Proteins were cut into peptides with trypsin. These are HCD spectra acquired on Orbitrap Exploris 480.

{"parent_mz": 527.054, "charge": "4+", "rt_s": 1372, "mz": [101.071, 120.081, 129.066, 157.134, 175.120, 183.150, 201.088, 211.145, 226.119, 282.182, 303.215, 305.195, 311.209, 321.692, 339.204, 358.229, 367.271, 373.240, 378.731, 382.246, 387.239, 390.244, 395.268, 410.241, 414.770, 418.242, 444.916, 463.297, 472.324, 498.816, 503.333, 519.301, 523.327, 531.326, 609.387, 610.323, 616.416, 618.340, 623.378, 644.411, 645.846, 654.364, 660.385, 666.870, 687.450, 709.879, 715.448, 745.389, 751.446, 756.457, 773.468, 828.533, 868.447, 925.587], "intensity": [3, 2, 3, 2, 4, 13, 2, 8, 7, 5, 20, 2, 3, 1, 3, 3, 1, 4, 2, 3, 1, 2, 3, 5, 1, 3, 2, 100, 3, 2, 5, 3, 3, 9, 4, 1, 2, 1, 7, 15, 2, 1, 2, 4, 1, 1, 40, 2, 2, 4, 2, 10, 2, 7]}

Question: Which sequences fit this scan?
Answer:
- FRDKILPYQEQALLSKR (prob. 0.99)

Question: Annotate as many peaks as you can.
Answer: 101.071 (imm(Q)), 120.081 (imm(F)), 175.120 (y1), 303.215 (y2), 321.692 (b5-18^2+), 387.239 (b6^2+), 390.244 (y3), 444.916 (y11^3+), 503.333 (y4), 616.416 (y5), 618.340 (y10^2+), 645.846 (b10^2+), 660.385 (b5), 666.870 (y11^2+), 687.450 (y6), 709.879 (b11^2+), 745.389 (b12^2+), 773.468 (b6)

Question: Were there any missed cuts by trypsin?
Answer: Cleavage was missed after R2, K4 and K16, for a total of 3.

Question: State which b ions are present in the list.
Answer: b5, b6, b10, b11 and b12.

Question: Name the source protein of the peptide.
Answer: DNA polymerase I (polA, A0A1M6FAG6, Desulfofundulus thermosubterraneus), residues 226 to 242.